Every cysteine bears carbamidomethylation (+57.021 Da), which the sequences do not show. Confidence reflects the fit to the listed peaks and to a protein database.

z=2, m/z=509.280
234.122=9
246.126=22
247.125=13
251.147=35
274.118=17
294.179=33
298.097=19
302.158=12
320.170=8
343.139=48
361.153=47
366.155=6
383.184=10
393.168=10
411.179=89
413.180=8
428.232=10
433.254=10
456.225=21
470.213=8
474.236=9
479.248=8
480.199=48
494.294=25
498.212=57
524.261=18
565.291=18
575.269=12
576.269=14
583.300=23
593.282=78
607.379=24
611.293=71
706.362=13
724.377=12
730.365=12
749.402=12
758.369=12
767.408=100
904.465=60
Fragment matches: y2 = 294.179; y4 = 494.294; y5 = 607.379; y6 = 767.408; y7 = 904.465; b2 = 251.147; b3 = 411.179; b4 = 524.261; b5 = 611.293; b6 = 724.377; y6-H2O = 749.402; b3-H2O = 393.168; b5-H2O = 593.282; b6-H2O = 706.362; a3 = 383.184; a5 = 583.300; internal HC = 298.097; internal CIS-H2O = 343.139; internal CIS = 361.153; internal CISL = 474.236; internal HCIS = 498.212
Best match: LHCISLFK (confident)
Modified residues: only the fixed ones
Formula: C47H76N12O11S
Monoisotopic mass: 1016.5477 Da
Backbone bonds with an ion: 6 of 7
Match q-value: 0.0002
Precursor neutral mass: 1016.545 Da
Stretches of unproven order: F7-K8

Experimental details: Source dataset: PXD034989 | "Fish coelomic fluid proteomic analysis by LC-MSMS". Protein cleavage by trypsin. Recorded on timsTOF Pro.